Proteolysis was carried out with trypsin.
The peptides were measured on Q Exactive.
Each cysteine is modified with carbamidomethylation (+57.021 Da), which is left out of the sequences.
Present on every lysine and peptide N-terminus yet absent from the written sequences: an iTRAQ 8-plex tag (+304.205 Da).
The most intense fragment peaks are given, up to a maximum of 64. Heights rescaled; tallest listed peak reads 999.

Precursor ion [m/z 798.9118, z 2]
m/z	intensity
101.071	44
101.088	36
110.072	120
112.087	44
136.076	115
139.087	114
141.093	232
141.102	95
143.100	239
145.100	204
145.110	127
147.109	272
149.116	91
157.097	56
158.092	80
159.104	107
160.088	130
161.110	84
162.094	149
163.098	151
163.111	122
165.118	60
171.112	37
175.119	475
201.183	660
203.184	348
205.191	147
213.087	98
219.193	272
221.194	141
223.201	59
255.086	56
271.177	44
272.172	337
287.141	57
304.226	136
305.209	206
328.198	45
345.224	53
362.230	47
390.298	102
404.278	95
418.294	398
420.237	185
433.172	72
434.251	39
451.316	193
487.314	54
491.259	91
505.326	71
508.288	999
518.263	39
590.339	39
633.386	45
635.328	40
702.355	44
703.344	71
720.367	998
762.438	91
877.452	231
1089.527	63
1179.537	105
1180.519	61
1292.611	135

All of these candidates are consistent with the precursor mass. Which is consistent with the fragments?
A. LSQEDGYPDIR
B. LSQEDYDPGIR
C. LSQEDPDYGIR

Answer: C

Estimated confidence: 99%
Ion assignments: 175.119: y1; 345.224: y3; 508.288: y4; 720.367: y6; 1179.537: y10; 418.294: b1; 505.326: b2; 633.386: b3; 762.438: b4; 877.452: b5; 1089.527: b7; 158.092: y1-NH3; 271.177: y2-NH3; 328.198: y3-NH3; 491.259: y4-NH3; 702.355: y6-H2O; 703.344: y6-NH3; 487.314: b2-H2O; 1292.611: b9-NH3; 390.298: a1; 171.112: internal GI; 213.087: internal DP; 433.172: internal PDYG; 101.071: immonium Q; 112.087: immonium R-NH3; 136.076: immonium Y